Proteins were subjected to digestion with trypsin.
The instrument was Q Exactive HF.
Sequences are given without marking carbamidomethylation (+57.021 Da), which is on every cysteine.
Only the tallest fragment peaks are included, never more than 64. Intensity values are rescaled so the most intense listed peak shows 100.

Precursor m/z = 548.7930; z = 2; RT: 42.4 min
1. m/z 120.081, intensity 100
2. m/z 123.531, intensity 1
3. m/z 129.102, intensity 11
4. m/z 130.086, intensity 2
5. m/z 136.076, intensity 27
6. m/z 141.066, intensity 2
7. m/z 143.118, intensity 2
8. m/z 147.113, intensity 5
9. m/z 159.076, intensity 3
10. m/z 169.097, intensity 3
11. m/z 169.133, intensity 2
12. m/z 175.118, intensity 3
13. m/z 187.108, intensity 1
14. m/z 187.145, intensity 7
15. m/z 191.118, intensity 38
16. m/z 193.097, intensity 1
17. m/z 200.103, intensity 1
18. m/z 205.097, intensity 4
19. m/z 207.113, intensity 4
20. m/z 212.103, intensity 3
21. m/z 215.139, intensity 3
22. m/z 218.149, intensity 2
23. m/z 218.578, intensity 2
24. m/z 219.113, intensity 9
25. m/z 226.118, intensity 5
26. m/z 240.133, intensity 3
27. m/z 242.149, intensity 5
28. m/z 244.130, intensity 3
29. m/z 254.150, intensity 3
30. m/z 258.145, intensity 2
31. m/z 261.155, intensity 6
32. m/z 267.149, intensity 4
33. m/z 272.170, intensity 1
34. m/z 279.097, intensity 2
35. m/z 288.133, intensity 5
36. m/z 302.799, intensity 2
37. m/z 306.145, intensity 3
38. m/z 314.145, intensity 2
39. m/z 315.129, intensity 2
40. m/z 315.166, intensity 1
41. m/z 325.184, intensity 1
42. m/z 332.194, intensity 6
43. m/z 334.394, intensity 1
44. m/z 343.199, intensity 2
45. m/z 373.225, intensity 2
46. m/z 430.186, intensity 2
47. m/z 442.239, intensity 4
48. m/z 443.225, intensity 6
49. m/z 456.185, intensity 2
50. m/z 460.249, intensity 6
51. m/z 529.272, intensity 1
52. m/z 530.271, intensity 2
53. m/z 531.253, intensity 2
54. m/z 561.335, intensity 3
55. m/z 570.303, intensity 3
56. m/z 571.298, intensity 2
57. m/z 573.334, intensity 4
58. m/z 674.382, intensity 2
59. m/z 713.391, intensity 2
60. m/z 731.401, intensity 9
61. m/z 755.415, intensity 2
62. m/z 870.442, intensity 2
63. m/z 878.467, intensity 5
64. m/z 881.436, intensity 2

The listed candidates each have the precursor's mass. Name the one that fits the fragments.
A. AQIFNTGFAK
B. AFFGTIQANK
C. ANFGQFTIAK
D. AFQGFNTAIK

Option: B; peptide: AFFGTIQANK. b and y ion matches: 4 for A, 9 for B, 2 for C and 3 for D.

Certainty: firm, 99%
Ion assignments:
147.11,y(1)
261.16,y(2)
332.19,y(3)
460.25,y(4)
573.33,y(5)
674.38,y(6)
731.40,y(7)
878.47,y(8)
219.11,b(2)
129.10,y(1)-H2O
130.09,y(1)-NH3
244.13,y(2)-NH3
315.17,y(3)-NH3
442.24,y(4)-H2O
443.23,y(4)-NH3
713.39,y(7)-H2O
191.12,a(2)
141.07,GT-H2O internal
159.08,GT internal
187.15,TI-CO internal
200.10,QA internal
205.10,FG internal
215.14,TI internal
242.15,IQ internal
288.13,FGT-H2O internal
306.15,FGT internal
314.15,QAN internal
325.18,TIQ-H2O internal
343.20,TIQ internal
120.08,Imm-F